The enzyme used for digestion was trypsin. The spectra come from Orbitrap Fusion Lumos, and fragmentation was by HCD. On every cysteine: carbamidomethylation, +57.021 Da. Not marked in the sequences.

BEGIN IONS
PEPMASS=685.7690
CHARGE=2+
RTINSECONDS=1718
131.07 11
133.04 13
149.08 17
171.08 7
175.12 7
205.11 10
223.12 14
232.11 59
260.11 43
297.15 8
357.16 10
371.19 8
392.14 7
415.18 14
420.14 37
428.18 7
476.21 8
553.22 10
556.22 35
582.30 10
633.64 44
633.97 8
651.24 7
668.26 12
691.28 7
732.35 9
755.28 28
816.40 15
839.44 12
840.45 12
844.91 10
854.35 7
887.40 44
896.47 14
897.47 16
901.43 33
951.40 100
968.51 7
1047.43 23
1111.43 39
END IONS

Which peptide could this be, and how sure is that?
1. CVCPVSN(deam)AM(ox)CR, probability 0.99

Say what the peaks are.
a1 at 133.04, y1 at 175.12, a2 at 232.11, b2 at 260.11, int. VCP at 357.16, a3 at 392.14, b3 at 420.14, y8^2 at 476.21, y4 at 553.22, y9^2 at 556.22, y6-64 at 691.28, y6 at 755.28, y7 at 854.35, y8-64 at 887.40, y8 at 951.40, y9-64 at 1047.43, y9 at 1111.43

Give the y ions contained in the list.
y1, y4, y6, y7, y8 and y9.

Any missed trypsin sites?
No, none.

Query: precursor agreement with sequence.
theoretical_mz=685.7696; error=-0.9 ppm.